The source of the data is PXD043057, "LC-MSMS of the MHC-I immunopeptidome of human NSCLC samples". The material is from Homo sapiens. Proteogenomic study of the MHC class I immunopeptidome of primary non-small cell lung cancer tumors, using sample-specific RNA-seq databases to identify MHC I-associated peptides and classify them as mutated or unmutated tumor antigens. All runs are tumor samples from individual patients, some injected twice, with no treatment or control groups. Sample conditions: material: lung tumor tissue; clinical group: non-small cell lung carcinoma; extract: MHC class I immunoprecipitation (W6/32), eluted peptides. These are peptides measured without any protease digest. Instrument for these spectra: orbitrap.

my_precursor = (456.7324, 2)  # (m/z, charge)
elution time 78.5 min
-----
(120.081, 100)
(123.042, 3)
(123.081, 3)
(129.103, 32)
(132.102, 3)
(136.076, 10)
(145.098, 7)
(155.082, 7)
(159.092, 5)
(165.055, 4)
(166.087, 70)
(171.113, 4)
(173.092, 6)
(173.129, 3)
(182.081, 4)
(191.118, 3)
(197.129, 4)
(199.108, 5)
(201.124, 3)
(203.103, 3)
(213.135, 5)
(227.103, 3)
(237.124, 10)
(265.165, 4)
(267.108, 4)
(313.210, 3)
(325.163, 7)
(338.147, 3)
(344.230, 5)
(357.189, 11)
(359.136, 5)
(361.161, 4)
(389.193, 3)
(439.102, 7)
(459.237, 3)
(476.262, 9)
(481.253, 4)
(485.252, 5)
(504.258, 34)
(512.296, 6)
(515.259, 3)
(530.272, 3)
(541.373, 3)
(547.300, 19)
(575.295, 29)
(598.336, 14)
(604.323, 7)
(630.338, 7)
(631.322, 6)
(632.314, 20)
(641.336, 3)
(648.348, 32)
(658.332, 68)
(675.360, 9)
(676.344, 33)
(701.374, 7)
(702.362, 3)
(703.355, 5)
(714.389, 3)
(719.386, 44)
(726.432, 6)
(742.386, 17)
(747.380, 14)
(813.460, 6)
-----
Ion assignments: 166.09 -> y1; 237.12 -> y2; 357.19 -> b3; 504.26 -> b4; 575.30 -> b5; 676.34 -> b6; 747.38 -> b7; 658.33 -> b6-H2O; 476.26 -> a4; 547.30 -> a5; 648.35 -> a6; 719.39 -> a7; 145.10 -> internal-AT-CO; 155.08 -> internal-AT-H2O; 173.09 -> internal-AT; 120.08 -> immonium F
Assignment: REAFATAF
Posterior probability: 99%
Formula: C42H61N11O12
Calculated mass: 911.4501 Da
Error: +0.1 ppm
Share of listed intensity explained: 64%
Order not fixed by the main ion series: R1-A3